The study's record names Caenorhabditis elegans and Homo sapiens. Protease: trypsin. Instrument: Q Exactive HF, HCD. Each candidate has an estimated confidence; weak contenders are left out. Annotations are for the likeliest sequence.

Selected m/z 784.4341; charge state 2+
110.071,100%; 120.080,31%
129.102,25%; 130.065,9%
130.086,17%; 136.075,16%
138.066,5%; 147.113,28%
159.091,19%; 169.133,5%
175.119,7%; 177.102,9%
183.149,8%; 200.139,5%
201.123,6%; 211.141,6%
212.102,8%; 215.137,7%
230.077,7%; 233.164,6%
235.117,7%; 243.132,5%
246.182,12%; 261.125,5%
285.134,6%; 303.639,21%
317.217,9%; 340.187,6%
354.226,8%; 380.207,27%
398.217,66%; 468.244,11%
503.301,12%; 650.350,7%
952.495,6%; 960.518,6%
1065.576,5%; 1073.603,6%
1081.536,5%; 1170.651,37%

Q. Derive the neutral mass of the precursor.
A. 1566.854 Da, the result of (m/z minus 1.00728) times 2.

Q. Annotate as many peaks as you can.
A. y1+ at 147.113, y2+ at 246.182, y3+ at 317.217, y4+ at 503.301, y8+ at 960.518, y9+ at 1073.603, y10+ at 1170.651, b3+ at 398.217, b8+ at 952.495, b9+ at 1065.576, y1-H2O+ at 129.102, y1-NH3+ at 130.086, b3-H2O+ at 380.207, b8-NH3++ at 468.244, a2+ at 233.164, int(SI) at 201.123, int(LE-CO) at 215.137, int(HP) at 235.117, int(LE) at 243.132, int(FH) at 285.134, int(PLE) at 340.187, H immonium at 110.071, F immonium at 120.080, W immonium at 159.091

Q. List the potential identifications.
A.
  LFHPLEQSIWAVK | almost certain

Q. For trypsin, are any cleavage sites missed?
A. No missed cleavages.

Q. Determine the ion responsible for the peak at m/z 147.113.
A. Identity of m/z 147.113: y1+ - the last residue (K), charge 1+.

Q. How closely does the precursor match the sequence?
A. From the calculated m/z, 784.4352, an error of -1.4 ppm follows.